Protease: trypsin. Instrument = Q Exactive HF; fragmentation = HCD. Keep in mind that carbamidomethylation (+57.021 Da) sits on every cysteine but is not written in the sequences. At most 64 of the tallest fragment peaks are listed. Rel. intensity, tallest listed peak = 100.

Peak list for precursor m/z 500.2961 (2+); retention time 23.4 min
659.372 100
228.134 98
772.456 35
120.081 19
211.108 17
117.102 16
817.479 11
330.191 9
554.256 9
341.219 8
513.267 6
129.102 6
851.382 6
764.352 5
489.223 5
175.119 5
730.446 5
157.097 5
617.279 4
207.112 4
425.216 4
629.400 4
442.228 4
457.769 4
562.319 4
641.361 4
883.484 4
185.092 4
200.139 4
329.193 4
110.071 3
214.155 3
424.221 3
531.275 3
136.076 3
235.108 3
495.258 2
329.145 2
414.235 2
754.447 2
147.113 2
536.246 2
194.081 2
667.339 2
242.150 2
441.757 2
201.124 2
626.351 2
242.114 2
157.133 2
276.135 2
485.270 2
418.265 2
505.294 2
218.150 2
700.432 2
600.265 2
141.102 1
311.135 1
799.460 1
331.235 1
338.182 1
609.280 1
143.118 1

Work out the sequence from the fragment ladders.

With m/z 500.2961 and charge 2+, the precursor has a neutral mass of 998.578 Da.

The y ions, taken from the C-terminus, build up from water plus a proton (19.018):
y1 147.113: +128.095 = K
y2 218.150: +71.037 = A
y3 331.235: +113.085 = L/I
y4 418.265: +87.030 = S
y5 505.294: +87.029 = S
y6 562.319: +57.025 = G
y7 659.372: +97.053 = P
y8 772.456: +113.084 = L/I
Intact peptide (MH+) less the final y ion: 227.13 = perhaps A + R, or L/I + N, or Q + V (order unknown)

Starting from a proton (1.007), the b series reads from the N-terminus:
b2 228.134: +227.127 = perhaps A + R, or L/I + N, or Q + V (order unknown)
b3 341.219: +113.085 = L/I

That gives <gap 227.127>LPGSSLAK; these steps do not settle the rest. L is written for L/I.

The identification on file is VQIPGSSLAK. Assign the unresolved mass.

- VQ: calculated 227.127, observed 227.127
The whole peptide comes to 998.576 Da, against 998.578 measured.

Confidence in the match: 99%
Ion assignments: y1-H2O 129.102; y1 147.113; a2 200.139; y2-NH3 201.124; b2-NH3 211.108; int QI-CO 214.155; y2 218.150; b2 228.134; int PGS 242.114; int QI 242.150; int PGSS 329.145; y7²⁺ 330.191; y3 331.235; b3 341.219; y4 418.265; y9-H2O²⁺ 441.757; int PGSSL 442.228; y5 505.294; int PGSSLA 513.267; y6 562.319; y7-H2O 641.361; y7 659.372; y8-H2O 754.447; y8 772.456; y9-NH3 883.484